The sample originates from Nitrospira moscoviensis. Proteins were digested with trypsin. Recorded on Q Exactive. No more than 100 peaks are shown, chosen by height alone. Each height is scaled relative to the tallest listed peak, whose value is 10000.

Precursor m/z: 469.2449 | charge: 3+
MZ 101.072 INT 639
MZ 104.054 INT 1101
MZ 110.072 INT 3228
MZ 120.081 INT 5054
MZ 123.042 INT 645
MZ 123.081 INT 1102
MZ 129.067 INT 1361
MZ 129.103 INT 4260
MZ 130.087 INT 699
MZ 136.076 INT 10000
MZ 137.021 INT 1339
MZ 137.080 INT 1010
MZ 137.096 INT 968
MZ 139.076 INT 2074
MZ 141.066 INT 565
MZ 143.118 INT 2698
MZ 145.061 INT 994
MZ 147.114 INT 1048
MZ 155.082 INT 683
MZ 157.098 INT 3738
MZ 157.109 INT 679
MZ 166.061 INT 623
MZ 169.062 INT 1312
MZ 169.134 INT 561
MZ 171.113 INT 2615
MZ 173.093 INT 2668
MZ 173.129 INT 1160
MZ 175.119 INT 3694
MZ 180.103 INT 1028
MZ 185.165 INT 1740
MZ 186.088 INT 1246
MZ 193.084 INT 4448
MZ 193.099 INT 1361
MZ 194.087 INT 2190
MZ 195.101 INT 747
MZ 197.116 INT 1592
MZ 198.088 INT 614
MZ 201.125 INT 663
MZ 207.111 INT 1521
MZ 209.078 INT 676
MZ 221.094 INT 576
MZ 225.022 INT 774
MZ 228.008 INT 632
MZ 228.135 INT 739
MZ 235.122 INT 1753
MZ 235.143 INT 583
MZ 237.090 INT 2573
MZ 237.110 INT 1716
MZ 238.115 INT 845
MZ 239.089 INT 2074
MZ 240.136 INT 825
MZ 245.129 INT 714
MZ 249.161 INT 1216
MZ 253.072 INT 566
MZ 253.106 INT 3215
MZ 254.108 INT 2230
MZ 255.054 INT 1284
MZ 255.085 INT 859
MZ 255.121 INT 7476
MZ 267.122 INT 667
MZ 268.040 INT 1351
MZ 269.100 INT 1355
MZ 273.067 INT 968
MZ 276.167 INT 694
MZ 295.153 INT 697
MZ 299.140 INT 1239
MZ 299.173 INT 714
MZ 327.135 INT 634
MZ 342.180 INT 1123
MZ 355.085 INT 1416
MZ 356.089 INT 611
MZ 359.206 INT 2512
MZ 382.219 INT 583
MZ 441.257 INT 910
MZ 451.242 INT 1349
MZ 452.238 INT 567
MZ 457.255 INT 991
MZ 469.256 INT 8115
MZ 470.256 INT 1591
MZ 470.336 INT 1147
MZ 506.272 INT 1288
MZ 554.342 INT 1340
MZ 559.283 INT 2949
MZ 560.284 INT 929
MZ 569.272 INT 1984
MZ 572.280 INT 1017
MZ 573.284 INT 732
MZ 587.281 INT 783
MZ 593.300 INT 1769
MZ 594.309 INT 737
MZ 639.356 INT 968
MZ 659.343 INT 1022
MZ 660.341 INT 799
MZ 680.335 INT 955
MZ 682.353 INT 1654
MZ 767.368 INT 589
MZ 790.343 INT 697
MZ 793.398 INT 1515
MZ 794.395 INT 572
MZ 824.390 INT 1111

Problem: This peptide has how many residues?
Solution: Residue count: 14.

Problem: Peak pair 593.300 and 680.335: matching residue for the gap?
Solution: Observed difference: 87.035. Matching residue: serine (S). Residue mass: 87.032.

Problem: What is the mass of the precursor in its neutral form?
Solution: The expression (m/z − 1.00728) × 3 evaluates to 1404.713 Da.

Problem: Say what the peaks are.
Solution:
- y1, 175.119
- y3, 359.206
- y3²⁺, 180.103
- y4, 506.272
- y5, 593.300
- y6, 680.335
- y7, 767.368
- y8, 824.390
- b4, 382.219
- b7, 639.356
- y1-H2O, 157.109
- y3-NH3, 342.180
- y4-NH3²⁺, 245.129
- b5-H2O, 451.242
- imm(F), 120.081
- y5+i, 594.309

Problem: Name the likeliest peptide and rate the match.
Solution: RAPGSIGSSSFPSR [secure]

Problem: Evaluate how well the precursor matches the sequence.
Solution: With a calculated m/z of 469.2443, the error comes to +1.3 ppm.

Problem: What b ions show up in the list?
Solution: b4 and b7.